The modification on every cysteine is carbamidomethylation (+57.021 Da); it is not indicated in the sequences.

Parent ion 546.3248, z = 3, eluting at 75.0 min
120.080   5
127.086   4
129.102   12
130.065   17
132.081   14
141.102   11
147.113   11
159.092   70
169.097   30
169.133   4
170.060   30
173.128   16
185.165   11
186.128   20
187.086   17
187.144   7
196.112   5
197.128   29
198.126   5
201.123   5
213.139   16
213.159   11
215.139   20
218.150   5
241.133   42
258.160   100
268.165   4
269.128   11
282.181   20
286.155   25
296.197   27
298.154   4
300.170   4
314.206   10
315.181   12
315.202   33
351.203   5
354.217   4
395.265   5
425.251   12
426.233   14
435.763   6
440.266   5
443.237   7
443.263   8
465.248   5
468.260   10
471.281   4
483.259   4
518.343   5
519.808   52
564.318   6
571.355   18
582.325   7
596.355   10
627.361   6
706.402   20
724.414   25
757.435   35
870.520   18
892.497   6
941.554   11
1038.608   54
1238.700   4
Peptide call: WVLTVPAIWKQPAK (prob. 50%); or WVITVPAIWKQPAK (prob. 50%)
I/L variants: identical fragment masses.
Observed mass: 1635.953 Da
Fragment matches for the first candidate: {"a2": 258.160, "imm W": 159.092, "y9": 1038.608, "y9 2+": 519.808, "y6": 757.435, "y3": 315.202, "PA internal": 169.097, "VP internal": 197.128, "VLT-H2O internal": 296.197, "PAIWKQ internal": 724.414, "b2": 286.155, "PAI internal": 282.181, "LT internal": 215.139, "y5": 571.355, "y7": 870.520, "y4-NH3": 426.233, "y4-H2O": 425.251, "y1-H2O": 129.102, "WK internal": 315.181, "VL-CO internal": 185.165, "PA-CO internal": 141.102, "VL internal": 213.159, "y1": 147.113, "y8": 941.554, "VLT internal": 314.206, "PAIW internal": 468.260, "PAIWK internal": 596.355, "y4": 443.263, "LT-CO internal": 187.144, "WKQ internal": 443.237, "y7 2+": 435.763, "y2-NH3": 201.123, "y2": 218.150, "y8 2+": 471.281, "VP-CO internal": 169.133, "VPA internal": 268.165, "IW internal": 300.170}

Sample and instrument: The sample analysed here came from Homo sapiens. Sample details: clinical group: histologically normal; time: adult; material: spinal cord; extract: basic reversed-phase peptide fractionation; method: basic reversed-phase fractionation, LTQ Orbitrap Elite; fraction: 18. For digestion, trypsin was used. Spectra were acquired by HCD fragmentation.